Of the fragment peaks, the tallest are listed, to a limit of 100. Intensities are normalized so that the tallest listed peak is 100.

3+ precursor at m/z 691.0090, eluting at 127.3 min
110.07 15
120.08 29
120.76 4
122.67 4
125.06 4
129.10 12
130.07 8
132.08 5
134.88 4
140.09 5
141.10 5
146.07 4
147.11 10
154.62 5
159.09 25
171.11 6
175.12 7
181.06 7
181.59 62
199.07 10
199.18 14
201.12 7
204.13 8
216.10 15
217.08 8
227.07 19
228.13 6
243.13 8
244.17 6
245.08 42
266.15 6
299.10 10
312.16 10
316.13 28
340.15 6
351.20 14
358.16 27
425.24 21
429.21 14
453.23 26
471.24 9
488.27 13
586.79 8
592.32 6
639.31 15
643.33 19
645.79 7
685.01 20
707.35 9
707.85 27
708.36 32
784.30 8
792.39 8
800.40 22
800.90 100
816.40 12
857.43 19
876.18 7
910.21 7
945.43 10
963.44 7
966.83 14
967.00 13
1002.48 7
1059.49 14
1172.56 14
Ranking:
  EDLIWELLN[Deamidated]QAQEHFGK: about even, 50%
  EDLIWELLNQ[Deamidated]AQEHFGK: about even, 45%
Peak identities, taking the likeliest candidate: 110.07 is immonium H; 120.08 is immonium F; 129.10 is y1-H2O; 147.11 is y1; 159.09 is immonium W; 204.13 is y2; 217.08 is a2; 227.07 is b2-H2O; 243.13 is int EL; 245.08 is b2; 316.13 is int WE; 340.15 is b3-H2O; 351.20 is y3; 358.16 is b3; 429.21 is int IWE; 453.23 is b4-H2O; 471.24 is b4; 488.27 is y4; 586.79 is y10++; 639.31 is b5-H2O; 643.33 is y11++; 685.01 is parent-H2O+++; 707.85 is y12++; 708.36 is y12++ isotope; 792.39 is y13-NH3++; 800.90 is y13++; 816.40 is y7; 857.43 is y14++; 1059.49 is y9; 1172.56 is y10

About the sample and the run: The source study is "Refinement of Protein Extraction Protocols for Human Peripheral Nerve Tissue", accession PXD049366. Biological source: Homo sapiens. Conditions of this sample: material: sural nerve tissue, fresh frozen; extract: RIPA buffer then 8 M urea, Bullet Blender; dose: 10000 µg tissue. The proteins were cleaved with trypsin. Fragmentation: HCD; instrument: Orbitrap Eclipse.